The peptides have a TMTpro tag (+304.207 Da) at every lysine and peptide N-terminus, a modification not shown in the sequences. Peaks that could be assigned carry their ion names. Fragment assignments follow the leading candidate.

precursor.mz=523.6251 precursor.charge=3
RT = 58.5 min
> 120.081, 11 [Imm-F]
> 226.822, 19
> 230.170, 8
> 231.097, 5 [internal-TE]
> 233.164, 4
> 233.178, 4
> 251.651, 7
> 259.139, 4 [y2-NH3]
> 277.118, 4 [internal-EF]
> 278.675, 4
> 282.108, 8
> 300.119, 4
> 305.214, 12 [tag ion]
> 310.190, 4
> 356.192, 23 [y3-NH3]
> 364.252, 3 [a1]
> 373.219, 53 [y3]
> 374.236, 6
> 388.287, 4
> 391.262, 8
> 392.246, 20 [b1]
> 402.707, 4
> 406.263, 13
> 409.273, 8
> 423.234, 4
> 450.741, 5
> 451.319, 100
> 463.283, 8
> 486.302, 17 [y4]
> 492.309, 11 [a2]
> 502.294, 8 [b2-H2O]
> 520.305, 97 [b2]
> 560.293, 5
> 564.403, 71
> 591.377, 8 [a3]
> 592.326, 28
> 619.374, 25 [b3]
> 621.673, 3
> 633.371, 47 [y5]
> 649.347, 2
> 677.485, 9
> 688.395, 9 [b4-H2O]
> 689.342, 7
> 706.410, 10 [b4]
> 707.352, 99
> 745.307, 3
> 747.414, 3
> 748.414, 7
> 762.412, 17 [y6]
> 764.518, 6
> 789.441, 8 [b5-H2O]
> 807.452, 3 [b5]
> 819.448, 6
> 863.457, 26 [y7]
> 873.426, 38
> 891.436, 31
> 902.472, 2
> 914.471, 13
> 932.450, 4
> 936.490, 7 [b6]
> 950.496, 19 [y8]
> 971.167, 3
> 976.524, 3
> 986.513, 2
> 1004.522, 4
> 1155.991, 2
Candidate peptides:
1. SQVSTEFIPTR: near certain, 99%
PTMs: only the fixed ones | Formula: C63[13C]7H114N16[15N]2O22 | Explained intensity: 44% | Bonds covered: 8 of 10 | Precursor neutral mass: 1567.853 Da
Likely also present: TGEDPSLLK (3+), giving 451.32 [y1], 463.28 [b2], 564.40 [y2], 592.33 [b3], 677.49 [y3], 707.35 [b4], 764.52 [y4], 891.44 [b6], 1004.52 [b7]

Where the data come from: Protease for the digest: trypsin. Source instrument: Orbitrap Fusion Lumos.